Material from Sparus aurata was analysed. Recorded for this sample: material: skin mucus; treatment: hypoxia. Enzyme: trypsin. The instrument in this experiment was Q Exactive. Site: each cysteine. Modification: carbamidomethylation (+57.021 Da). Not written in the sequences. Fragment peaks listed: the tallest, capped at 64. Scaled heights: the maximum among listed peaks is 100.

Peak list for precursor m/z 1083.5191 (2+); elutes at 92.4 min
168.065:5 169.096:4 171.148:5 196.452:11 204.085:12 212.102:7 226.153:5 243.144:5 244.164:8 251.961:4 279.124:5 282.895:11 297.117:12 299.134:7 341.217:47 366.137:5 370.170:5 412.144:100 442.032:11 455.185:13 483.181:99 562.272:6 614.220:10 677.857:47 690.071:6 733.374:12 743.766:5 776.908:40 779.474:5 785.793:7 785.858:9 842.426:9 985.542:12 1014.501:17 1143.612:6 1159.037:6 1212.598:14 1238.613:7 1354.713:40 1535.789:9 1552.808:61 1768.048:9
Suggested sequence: [Gln->pyro-Glu]-QGQDAMPTPNSAMSALNKPPK - fairly confident, 90%
Mods: cyclisation to pyroglutamate on the N-terminus
Molecular formula: C91H148N26O31S2
Calculated monoisotopic mass: 2165.0245 Da
Precursor mass error: -0.4 ppm
Bond coverage: 9 of 20
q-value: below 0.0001
Protein: Microtubule-associated protein RP/EB family member 1 (MAPRE1, A0A671Z0T7)
Residues: 131-151
Neutral mass: 2165.024 Da
Residues the ladder does not order: Q1-Q3, P7-T8, P9-N10, S11-A12, M13-K18, P20-K21
Ion assignments:
- b4, 412.144
- b5, 483.181
- y15, 1552.808
- y3, 341.217
- y13(2+), 677.857
- y13, 1354.713
- y15(2+), 776.908
- a5, 455.185
- b3, 297.117
- y9, 985.542
- b6, 614.220
- y15-NH3, 1535.789
- y16(2+), 842.426
- y2, 244.164
- int PNS, 299.134
- int PN, 212.102
- y11, 1143.612
- int NK, 243.144
- int PNSA, 370.170
- y2-H2O, 226.153